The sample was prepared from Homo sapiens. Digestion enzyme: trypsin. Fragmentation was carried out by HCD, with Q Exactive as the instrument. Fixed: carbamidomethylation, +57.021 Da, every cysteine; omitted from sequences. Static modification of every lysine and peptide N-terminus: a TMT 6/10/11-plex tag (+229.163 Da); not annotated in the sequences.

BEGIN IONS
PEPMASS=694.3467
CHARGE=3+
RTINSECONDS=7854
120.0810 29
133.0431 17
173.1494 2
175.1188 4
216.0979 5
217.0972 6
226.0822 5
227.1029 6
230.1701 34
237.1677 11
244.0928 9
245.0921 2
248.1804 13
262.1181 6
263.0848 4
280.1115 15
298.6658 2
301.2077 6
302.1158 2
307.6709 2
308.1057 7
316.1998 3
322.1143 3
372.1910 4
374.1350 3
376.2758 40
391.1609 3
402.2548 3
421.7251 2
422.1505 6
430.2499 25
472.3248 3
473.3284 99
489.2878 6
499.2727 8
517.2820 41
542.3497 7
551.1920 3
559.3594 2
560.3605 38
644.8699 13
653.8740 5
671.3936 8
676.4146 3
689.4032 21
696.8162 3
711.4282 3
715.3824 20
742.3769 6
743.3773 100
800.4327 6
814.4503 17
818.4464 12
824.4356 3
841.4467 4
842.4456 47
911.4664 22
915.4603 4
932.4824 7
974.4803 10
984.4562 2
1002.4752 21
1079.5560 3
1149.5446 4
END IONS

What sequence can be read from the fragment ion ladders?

The neutral mass calculated from the precursor m/z 694.3467 and charge 3+ is 2080.018 Da.

y series from the C-terminal end, starting value H2O + H+ (19.018):
y1 376.2758: +357.2580 = K(+229.16)
y2 473.3284: +97.0526 = P
y3 560.3605: +87.0321 = S
y4 689.4032: +129.0427 = E
y5 818.4464: +129.0432 = E
y6 932.4824: +114.0360 = N
y7 1079.5560: +147.0736 = F
From the final y ion to the full peptide (MH+): 1001.47 = a gap of unknown composition

Reading from the N-terminal end, the b series starts at a proton (1.007):
b1 301.2077: +300.2004 = A with the terminal +229.16
b2 430.2499: +129.0422 = E
b3 517.2820: +87.0321 = S
b5 743.3773: +226.0953 = a gap consistent with E + P
b6 842.4456: +99.0683 = V
b7 1002.4752: +160.0296 = C(+57.02)
b8 1149.5446: +147.0694 = F

Partial sequence: AES(226.0953 Da)VCFNEESPK.

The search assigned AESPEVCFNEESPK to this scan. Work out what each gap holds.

PE accounts for the 226.0953 gap (calc. 226.095).
The whole peptide comes to 2080.019 Da, against 2080.018 measured.

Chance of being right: 0.99
Interpreted peaks:
120.0810: immonium F
133.0431: immonium C(cam)
216.0979: int NE-CO
226.0822: int NE-H2O
227.1029: int PE
230.1701: tag ion
237.1677: y2^2
244.0928: int NE
262.1181: int FN
280.1115: int CF-CO
301.2077: b1
308.1057: int CF
376.2758: y1
391.1609: int FNE
402.2548: a2
422.1505: int CFN
430.2499: b2
473.3284: y2
489.2878: a3
499.2727: b3-H2O
517.2820: b3
542.3497: y3-H2O
551.1920: int CFNE
560.3605: y3
671.3936: y4-H2O
689.4032: y4
715.3824: a5
743.3773: b5
800.4327: y5-H2O
814.4503: a6
818.4464: y5
824.4356: b6-H2O
842.4456: b6
915.4603: y6-NH3
932.4824: y6
974.4803: a7
1002.4752: b7
1079.5560: y7
1149.5446: b8